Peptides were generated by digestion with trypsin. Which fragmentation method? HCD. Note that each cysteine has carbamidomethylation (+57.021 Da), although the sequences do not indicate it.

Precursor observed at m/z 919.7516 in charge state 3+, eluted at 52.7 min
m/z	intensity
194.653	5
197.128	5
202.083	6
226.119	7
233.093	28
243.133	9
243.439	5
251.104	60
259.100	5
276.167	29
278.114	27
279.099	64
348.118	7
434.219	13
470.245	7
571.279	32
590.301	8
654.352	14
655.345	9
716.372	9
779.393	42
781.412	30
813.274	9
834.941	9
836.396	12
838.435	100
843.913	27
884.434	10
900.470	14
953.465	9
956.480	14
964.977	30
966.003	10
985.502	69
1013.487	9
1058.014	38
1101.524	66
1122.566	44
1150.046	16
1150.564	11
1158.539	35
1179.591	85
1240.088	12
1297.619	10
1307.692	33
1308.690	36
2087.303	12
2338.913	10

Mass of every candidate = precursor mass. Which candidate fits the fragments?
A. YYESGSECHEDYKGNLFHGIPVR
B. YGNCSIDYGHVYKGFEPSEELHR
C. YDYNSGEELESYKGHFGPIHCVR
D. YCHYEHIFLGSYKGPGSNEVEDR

YDYNSGEELESYKGHFGPIHCVR, labeled C.

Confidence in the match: 99%
Fragment matches: y3 +CVR at 434.219, y4 +H at 571.279, y6 +PI at 781.412, y7 +G at 838.435, y8 +F at 985.502, y9 +H at 1122.566, y10 +G at 1179.591, y10^2 at 590.301, y11 +K at 1307.692, y11^2 at 654.352, y13^2 +SY at 779.393, y14^2 +E at 843.913, y15^2 +L at 900.470, y16^2 +E at 964.977, y18^2 +GE at 1058.014, y19^2 +S at 1101.524, y20^2 +N at 1158.539, y21^2 +Y at 1240.088, b2 +YD at 279.099, y16-NH3^2 at 956.480, y20-NH3^2 at 1150.046, a2 at 251.104, int NS at 202.083, int EL at 243.133, int YN at 278.114, y11 13C at 1308.690